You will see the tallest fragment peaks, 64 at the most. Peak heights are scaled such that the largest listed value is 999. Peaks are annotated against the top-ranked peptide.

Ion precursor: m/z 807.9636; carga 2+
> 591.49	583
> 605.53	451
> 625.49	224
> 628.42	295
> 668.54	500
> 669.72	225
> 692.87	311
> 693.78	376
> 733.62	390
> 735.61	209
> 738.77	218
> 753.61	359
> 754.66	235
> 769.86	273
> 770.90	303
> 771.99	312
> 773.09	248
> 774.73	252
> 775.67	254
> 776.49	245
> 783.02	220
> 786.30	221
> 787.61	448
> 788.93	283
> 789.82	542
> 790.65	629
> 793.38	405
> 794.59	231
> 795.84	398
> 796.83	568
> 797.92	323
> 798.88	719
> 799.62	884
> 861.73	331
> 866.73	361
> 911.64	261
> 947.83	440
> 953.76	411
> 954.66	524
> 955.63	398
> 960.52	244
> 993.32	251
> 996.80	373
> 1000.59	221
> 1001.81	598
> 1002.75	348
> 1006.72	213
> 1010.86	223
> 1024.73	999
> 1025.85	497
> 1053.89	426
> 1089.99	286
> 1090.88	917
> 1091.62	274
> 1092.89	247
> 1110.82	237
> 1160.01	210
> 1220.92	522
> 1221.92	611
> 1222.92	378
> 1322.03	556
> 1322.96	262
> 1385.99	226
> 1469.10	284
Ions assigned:
591.49  y5
947.83  y9
668.54  b6
911.64  b9
1024.73  b10
1322.03  b13
1469.10  b14
1006.72  b10-H2O
798.88  p-H2O++
669.72  b6 isotope
1025.85  b10 isotope
1322.96  b13 isotope
Interpretation: VLSRPDVGSLPSIFK
Match confidence: probable
Elemental formula: C74H123N19O21; Mass error: -0.9 ppm; Bond coverage: 5 of 14; Source protein: Prohibitin (SELMODRAFT_144735, D8QQF5); Residues: 98-112; Species: Selaginella moellendorffii; Residues whose order the peaks leave open: V1-D6, V7-S9, P11-I13

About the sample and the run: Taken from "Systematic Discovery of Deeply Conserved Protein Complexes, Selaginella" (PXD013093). The sample was taken from Selaginella moellendorffii. Recorded for this sample: run type: fraction series; material: green tissue; extract: native protein extract, size exclusion chromatography; fraction: SEC fraction 04. The proteins were cleaved with trypsin. Note that the instrument was Orbitrap Fusion Lumos. Expect fragment mass errors of up to 0.5 m/z.